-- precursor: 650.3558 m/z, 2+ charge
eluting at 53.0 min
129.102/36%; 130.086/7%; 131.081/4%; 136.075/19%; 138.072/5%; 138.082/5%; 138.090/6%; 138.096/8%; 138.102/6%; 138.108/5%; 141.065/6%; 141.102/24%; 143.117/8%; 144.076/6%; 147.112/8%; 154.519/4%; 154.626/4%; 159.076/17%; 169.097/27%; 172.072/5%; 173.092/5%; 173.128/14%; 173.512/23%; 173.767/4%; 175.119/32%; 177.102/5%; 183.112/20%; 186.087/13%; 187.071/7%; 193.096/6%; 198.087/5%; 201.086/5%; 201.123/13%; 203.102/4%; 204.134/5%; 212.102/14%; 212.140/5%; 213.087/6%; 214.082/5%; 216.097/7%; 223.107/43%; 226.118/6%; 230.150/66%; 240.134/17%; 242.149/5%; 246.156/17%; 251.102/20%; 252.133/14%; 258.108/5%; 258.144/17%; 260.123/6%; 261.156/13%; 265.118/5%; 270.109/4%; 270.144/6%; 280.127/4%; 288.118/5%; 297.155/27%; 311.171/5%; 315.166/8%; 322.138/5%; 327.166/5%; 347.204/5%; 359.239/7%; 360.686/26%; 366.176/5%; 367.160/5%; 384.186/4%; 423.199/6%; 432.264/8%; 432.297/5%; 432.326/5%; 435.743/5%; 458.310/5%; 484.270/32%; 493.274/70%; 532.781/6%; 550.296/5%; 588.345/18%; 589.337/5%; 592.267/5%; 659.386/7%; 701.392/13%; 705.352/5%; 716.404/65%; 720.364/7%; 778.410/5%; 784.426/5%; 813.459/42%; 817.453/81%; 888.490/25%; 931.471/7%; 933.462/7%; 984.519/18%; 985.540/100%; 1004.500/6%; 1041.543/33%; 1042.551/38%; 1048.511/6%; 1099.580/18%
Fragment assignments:
175.119: y1 +R
246.156: y2 +A
347.204: y3 +T
588.345: y5 +QI
659.386: y6 +A
716.404: y7 +G
817.453: y8 +T
888.490: y9 +A
985.540: y10 +P
493.274: y10++
1099.580: y11 +N
550.296: y11++
201.123: b2 +VT
315.166: b3 +N
435.743: y9-H2O++
484.270: y10-H2O++
183.112: b2-H2O
297.155: b3-H2O
173.128: a2
252.133: internal PAT-H2O
270.144: internal PAT
327.166: internal PATG
384.186: internal TNPA
Leading candidate: VTNPATGAQITAR
Est. probability: 99%
Modifications: none; Precursor error: +2.1 ppm; Backbone bonds with an ion: 10 of 12; Stretches of unproven order: V1-T2, Q9-I10

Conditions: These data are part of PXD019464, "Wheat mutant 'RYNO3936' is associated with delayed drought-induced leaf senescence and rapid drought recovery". Taxon: Triticum aestivum. Experimental condition: material: leaf. Digestion of the proteins employed trypsin. Instrument: Orbitrap Fusion.